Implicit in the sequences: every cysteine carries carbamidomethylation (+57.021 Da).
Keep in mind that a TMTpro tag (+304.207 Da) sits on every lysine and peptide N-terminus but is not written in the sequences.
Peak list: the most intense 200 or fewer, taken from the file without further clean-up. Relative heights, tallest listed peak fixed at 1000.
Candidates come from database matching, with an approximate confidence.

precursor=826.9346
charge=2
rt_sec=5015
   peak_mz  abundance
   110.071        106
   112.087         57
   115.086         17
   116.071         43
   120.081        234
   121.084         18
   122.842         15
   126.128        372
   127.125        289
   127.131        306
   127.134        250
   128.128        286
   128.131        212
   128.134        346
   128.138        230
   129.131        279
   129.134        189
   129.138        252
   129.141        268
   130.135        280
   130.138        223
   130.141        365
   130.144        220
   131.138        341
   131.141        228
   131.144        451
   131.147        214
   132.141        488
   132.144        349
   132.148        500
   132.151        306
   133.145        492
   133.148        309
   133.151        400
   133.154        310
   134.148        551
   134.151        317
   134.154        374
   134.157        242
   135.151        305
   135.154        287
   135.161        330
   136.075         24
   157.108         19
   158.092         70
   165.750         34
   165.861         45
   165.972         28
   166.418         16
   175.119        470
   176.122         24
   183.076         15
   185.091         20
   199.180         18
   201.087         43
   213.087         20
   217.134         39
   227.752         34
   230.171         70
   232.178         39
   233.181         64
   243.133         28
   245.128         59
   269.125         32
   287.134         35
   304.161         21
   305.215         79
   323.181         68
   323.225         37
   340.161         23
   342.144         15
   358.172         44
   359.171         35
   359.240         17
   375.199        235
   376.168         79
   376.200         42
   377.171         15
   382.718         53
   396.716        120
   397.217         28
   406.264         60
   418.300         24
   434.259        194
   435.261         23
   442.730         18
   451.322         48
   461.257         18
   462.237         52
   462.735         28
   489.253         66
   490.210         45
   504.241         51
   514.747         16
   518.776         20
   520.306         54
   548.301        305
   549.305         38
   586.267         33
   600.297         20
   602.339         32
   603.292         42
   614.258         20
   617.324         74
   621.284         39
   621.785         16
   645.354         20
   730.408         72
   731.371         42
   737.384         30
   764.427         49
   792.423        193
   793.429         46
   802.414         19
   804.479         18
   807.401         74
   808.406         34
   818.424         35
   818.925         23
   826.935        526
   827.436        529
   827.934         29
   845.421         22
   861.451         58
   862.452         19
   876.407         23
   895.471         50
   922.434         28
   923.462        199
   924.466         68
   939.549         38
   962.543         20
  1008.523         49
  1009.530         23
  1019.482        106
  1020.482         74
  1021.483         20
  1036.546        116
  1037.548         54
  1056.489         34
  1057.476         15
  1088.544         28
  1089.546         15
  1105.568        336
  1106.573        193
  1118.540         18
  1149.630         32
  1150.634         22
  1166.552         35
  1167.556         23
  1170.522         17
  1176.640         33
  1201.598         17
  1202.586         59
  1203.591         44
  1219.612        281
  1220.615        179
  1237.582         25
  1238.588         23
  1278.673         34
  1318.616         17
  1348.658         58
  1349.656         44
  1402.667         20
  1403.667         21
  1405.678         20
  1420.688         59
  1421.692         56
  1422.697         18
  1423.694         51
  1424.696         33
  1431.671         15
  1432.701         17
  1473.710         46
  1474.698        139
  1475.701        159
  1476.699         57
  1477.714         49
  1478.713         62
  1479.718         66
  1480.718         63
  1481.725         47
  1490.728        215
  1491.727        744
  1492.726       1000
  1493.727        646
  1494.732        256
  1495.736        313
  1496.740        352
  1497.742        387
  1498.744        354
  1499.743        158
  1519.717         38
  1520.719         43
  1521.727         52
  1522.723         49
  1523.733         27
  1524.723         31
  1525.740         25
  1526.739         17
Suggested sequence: ENPFMLLEAER 99%
Mods: only the fixed ones
Formula: C67[13C]7H118N16[15N]2O22S
Share of listed intensity explained: 68%
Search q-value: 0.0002
From protein: Taperin (TPRN, Q4KMQ1)
Residues: 58-68
Neutral mass: 1651.855 Da
Stretches of unproven order: none
Explained peaks: reporter ion = 134.15; precursor^2 iso1 = 827.44; precursor^2 = 826.94; reporter ion = 132.15; reporter ion = 133.15; reporter ion = 132.14; y1 = 175.12; reporter ion = 131.14; reporter ion = 133.15; reporter ion = 134.15; reporter ion = 126.13; reporter ion = 130.14; reporter ion = 132.14; reporter ion = 128.13; reporter ion = 131.14; y9 = 1105.57; reporter ion = 135.16; reporter ion = 134.15; reporter ion = 133.15; reporter ion = 133.15; reporter ion = 127.13; reporter ion = 132.15; reporter ion = 135.15; b2 = 548.30; reporter ion = 127.13; reporter ion = 135.15; reporter ion = 128.13; y10 = 1219.61; reporter ion = 130.14; reporter ion = 129.13; reporter ion = 129.14; reporter ion = 129.14; reporter ion = 127.13; reporter ion = 134.16; y3 = 375.20; immonium F = 120.08; reporter ion = 128.14; reporter ion = 131.14; reporter ion = 130.14; reporter ion = 130.14; reporter ion = 131.15; reporter ion = 128.13; b5 = 923.46; b1 = 434.26; b4 = 792.42; y9 iso1 = 1106.57; reporter ion = 129.13; y10 iso1 = 1220.62; b6 = 1036.55; whole tag = 305.22; internal PFM = 376.17; y5 = 617.32; y6 = 730.41; y1-NH3 = 158.09; b5 iso1 = 924.47; internal PFML = 489.25; a1 = 406.26; y10-NH3 = 1202.59; y7 = 861.45; immonium R-NH3 = 112.09; b6 iso1 = 1037.55; a2 = 520.31; y4 = 504.24; a5 = 895.47; a4 = 764.43; y8 = 1008.52; b4 iso1 = 793.43; internal NPFM = 490.21; y3-NH3 = 358.17; y10-NH3 iso1 = 1203.59; y3 iso1 = 376.20; b2 iso1 = 549.31; y2-NH3 = 287.13; internal NPF = 359.17; precursor-NH3^2 = 818.42; b8 = 1278.67; internal PFMLL = 602.34; b7 = 1149.63; precursor^2 iso2 = 827.93; y9-NH3 = 1088.54; y1 iso1 = 176.12; precursor-NH3^2 iso1 = 818.93; y8 iso1 = 1009.53; b1 iso1 = 435.26; b7 iso1 = 1150.63; y2 = 304.16; b3 = 645.35; y5-NH3 = 600.30; y7 iso1 = 862.45; y1-H2O = 157.11; immonium F iso1 = 121.08; y10-H2O = 1201.60; internal PFM iso1 = 377.17; y9-NH3 iso1 = 1089.55

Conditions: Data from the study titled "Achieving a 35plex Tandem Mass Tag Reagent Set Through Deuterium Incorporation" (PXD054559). Sample origin: Homo sapiens. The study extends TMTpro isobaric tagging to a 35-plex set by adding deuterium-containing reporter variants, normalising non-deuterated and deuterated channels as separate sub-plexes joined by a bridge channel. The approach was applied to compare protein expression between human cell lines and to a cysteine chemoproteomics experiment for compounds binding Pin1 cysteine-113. Experimental condition: material: cells. The protease used was trypsin. Spectra were acquired by HCD fragmentation.